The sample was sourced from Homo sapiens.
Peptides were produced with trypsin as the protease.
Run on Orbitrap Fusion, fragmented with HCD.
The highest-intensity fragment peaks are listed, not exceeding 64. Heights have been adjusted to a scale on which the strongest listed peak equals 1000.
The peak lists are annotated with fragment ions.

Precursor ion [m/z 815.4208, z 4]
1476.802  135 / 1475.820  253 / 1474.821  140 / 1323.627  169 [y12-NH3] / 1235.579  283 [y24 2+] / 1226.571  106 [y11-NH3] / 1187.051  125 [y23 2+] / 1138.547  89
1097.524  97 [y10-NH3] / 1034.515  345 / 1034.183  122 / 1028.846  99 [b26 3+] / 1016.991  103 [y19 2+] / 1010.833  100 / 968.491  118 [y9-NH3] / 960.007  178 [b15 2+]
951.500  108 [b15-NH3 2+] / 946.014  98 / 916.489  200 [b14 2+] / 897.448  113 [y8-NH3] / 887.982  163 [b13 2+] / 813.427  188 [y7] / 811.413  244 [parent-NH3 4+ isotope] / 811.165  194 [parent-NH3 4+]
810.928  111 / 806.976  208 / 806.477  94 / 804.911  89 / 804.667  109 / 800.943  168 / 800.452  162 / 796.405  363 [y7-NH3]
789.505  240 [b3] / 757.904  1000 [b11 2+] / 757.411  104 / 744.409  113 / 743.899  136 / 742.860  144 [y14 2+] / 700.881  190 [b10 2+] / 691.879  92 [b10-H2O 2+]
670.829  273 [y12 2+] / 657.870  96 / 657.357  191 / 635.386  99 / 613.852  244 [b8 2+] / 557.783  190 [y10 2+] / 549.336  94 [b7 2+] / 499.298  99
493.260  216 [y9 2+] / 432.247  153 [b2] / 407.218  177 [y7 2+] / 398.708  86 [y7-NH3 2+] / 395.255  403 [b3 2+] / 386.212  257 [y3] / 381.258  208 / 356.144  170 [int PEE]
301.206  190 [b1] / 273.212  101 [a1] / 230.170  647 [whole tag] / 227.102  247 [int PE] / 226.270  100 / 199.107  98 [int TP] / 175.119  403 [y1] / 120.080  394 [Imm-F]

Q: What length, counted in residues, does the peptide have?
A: A total of 27 residues.

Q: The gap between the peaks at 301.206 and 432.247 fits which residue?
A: The two peaks differ by 131.041; this matches methionine (M), residue mass 131.040.

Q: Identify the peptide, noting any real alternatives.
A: (+229.16)-AMK(+229.16)PPGGESSNLFGSPEEATPSSRPNR
Assignment confidence: 99%
Lower-ranked matches: n/a

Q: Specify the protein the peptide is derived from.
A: Jupiter microtubule associated homolog 2 (JPT2, Q9H910), residues 16 to 42.

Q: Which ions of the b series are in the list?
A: b1, b2, b3, b7, b8, b10, b11, b13, b14, b15 and b26.

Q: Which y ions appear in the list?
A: y1, y3, y7, y9, y10, y12, y14, y19, y23 and y24.